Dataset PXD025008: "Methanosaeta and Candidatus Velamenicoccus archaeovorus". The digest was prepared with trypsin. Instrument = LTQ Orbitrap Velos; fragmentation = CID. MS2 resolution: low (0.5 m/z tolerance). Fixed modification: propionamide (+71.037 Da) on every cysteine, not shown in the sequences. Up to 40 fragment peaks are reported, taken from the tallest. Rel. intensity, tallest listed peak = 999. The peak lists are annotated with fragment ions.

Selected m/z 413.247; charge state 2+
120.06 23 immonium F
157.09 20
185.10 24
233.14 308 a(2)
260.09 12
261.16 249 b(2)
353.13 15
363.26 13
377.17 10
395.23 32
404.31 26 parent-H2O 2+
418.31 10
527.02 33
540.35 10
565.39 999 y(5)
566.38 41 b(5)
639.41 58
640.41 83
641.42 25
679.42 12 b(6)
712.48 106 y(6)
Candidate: LFFSALK [0.99]
PTMs: none
Formula: C42H64N8O9
Calculated mass: 824.4796 Da
Cleavages seen: 4 of 6
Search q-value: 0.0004
Measured neutral mass: 824.479 Da
Order not shown by the fragments: F3-A5